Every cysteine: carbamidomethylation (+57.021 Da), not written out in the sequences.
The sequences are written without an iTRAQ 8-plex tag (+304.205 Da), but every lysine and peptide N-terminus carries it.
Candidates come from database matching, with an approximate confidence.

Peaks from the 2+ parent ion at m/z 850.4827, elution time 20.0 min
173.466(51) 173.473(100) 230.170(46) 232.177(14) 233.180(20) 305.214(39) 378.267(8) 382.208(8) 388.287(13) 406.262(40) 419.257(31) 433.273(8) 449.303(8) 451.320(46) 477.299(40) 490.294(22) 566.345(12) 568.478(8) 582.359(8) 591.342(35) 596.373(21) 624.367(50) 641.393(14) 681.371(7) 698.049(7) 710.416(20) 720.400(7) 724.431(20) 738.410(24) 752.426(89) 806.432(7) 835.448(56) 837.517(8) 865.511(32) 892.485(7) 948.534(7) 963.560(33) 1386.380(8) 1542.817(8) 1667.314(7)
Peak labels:
mz,ion
305.21,tag ion
378.27,a1+
406.26,b1+
449.30,a2+
451.32,y1+
477.30,b2+
566.35,y2+
596.37,a3+
624.37,b3+
681.37,y3+
724.43,a4+
752.43,b4+
835.45,y5+
837.52,a5+
865.51,b5+
948.53,y6+
Peptide call: TAFQIPGDDK
Assignment confidence: 0.99
Mods: only the fixed ones | Mass error: +6.3 ppm | From protein: Vacuolar transporter chaperone complex subunit 2 (VTC2, P43585) | Residues: 407-416 | Protein's organism: Saccharomyces cerevisiae | Measured neutral mass: 1698.951 Da

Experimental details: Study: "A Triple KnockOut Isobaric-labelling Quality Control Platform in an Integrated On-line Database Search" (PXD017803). The sample comes from Saccharomyces cerevisiae. Digestion was done with trypsin. Fragmentation by HCD.